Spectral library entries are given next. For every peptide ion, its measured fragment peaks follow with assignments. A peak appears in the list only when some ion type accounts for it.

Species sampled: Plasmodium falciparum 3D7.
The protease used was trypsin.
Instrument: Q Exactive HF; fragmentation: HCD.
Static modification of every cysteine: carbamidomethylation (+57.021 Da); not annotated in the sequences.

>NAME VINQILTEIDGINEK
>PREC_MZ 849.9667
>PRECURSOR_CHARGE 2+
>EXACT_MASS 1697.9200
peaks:
1244.677:14.0 y11
1131.594:43.6 y10
1113.574:6.4 y10-18
1018.505:40.1 y9
917.463:16.8 y8
899.447:6.3 y8-18
788.413:20.9 y7
675.332:29.7 y6
568.342:10.5 b5
560.304:59.6 y5
503.277:8.7 y4
469.274:9.3 internal INQI
455.261:32.5 b4
415.183:7.4 internal EIDG
390.198:56.5 y3
373.171:19.1 y3-17
356.193:50.7 internal INQ
327.203:24.1 b3
286.140:11.9 internal IDG
285.156:6.0 internal GIN
276.155:12.4 y2
258.144:12.5 y2-18
244.093:11.6 internal NE
243.136:6.8 internal EI
243.109:100.0 internal NQ
242.150:8.8 internal QI
231.097:7.5 internal TE
228.134:16.6 internal IN
226.082:28.9 internal NE-18
216.098:5.8 internal NE-28
215.139:7.1 internal LT
214.157:6.6 internal QI-28
213.160:44.0 b2
197.129:11.3 internal LT-18
185.165:69.3 a2
171.113:6.6 internal GI
147.113:17.3 y1
130.086:8.1 y1-17
129.102:18.1 y1-18
END
ID confidence: confident